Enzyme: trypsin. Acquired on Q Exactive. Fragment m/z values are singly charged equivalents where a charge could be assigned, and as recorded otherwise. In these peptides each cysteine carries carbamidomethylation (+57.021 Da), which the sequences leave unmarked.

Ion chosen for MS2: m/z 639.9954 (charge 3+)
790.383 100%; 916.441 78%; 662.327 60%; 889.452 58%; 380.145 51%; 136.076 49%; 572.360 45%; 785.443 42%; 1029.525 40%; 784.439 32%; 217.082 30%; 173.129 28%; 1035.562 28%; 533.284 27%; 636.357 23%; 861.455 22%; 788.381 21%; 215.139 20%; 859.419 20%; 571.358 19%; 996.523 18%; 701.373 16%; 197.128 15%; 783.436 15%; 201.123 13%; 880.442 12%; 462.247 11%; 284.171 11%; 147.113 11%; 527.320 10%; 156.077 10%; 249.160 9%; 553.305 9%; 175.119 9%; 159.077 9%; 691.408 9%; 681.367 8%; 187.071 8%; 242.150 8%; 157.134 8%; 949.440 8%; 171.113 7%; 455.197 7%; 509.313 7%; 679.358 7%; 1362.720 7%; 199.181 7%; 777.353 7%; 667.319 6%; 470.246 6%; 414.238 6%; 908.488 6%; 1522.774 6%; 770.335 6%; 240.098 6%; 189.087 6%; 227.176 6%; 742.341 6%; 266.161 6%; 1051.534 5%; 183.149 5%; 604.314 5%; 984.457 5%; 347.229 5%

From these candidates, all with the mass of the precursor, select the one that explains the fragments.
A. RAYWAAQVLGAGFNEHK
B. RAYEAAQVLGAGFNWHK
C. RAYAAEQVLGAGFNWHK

RAYAAEQVLGAGFNWHK, candidate C. b and y ions matched in the spectrum: 3 for A, 10 for B and 12 for C.

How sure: 99%
Fragment assignments:
136.076: immonium Y
147.113: y1
171.113: int(LG)
242.150: int(LGA)
266.161: y2-H2O
284.171: y2
462.247: b4
470.246: y3
533.284: b5
662.327: b6
788.381: y6
790.383: b7
859.419: y7
861.455: a8
889.452: b8
916.441: y8
1029.525: y9